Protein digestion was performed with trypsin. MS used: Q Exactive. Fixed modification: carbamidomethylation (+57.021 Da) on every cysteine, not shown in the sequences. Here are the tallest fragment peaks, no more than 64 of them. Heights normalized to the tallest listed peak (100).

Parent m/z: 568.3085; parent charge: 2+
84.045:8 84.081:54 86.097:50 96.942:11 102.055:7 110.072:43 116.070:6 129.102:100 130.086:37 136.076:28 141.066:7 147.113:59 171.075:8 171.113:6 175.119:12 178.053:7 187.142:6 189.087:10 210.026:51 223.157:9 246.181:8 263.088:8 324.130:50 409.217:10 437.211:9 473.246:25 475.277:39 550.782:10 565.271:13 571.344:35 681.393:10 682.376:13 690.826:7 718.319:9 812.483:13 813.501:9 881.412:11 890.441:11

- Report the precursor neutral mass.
  1134.602 Da, calculated as (m/z − 1.00728) × 2.

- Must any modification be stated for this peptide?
  Modifications to report: none.

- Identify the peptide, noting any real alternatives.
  {"GEHIQPEVVK": "99%"}

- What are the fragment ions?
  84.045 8 E-18 immonium
84.081 54 K-17 immonium
86.097 50 L/I immonium
96.942 11 n/a
102.055 7 E immonium
110.072 43 H immonium
116.070 6 n/a
129.102 100 y1-18
130.086 37 y1-17
136.076 28 n/a
141.066 7 n/a
147.113 59 y1
171.075 8 n/a
171.113 6 n/a
175.119 12 n/a
178.053 7 n/a
187.142 6 n/a
189.087 10 n/a
210.026 51 n/a
223.157 9 n/a
246.181 8 y2
263.088 8 n/a
324.130 50 b3
409.217 10 a4
437.211 9 b4
473.246 25 n/a
475.277 39 y8^2
550.782 10 n/a
565.271 13 b5
571.344 35 y5
681.393 10 y6-18
682.376 13 y6-17
690.826 7 n/a
718.319 9 n/a
812.483 13 y7
813.501 9 n/a
881.412 11 n/a
890.441 11 b8

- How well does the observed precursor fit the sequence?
  Error -0.8 ppm vs. calculated m/z 568.3089.

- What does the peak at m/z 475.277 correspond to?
  That's y8^2 at m/z 475.277, in other words the last 8 residues (HIQPEVVK), charge 2+.

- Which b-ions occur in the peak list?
  b3, b4, b5 and b8.

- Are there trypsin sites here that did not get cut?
  There are none.